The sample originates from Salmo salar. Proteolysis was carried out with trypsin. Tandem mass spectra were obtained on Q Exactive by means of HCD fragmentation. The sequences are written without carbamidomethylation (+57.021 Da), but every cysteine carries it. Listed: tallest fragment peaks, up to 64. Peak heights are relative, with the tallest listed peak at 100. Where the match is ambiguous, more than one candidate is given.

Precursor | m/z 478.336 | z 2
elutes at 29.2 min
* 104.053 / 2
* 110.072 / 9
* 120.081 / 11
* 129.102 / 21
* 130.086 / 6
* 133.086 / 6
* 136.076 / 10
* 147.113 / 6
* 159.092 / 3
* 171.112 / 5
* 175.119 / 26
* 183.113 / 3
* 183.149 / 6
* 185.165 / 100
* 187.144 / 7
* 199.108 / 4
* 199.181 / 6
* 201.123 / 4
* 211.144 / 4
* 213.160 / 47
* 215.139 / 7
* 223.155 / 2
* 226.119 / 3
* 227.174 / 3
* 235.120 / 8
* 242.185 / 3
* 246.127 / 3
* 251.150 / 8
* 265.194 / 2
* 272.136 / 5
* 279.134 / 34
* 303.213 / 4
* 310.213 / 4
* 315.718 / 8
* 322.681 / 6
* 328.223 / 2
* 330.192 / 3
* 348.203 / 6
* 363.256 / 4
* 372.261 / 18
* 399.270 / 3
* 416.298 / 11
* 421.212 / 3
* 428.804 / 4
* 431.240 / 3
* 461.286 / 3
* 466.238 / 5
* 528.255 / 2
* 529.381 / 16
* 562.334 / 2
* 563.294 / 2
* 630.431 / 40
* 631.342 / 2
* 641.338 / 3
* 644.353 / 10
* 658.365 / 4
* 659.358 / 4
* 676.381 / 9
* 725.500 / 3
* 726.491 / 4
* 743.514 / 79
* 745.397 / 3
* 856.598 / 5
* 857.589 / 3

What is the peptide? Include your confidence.
1. VILTILKR (near certain, 99%)

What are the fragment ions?
- y1, 175.119
- y2, 303.213
- y3, 416.298
- y4, 529.381
- y4++, 265.194
- y5, 630.431
- y5++, 315.718
- y6, 743.514
- y6++, 372.261
- y7, 856.598
- y7++, 428.804
- b2, 213.160
- y3-NH3, 399.270
- y6-H2O, 725.500
- y6-NH3, 726.491
- y6-H2O++, 363.256
- a2, 185.165
- int(LT-CO), 187.144
- int(IL-CO), 199.181
- int(LT), 215.139
- int(IL), 227.174
- int(LK), 242.185
- int(ILT-H2O), 310.213
- int(ILT), 328.223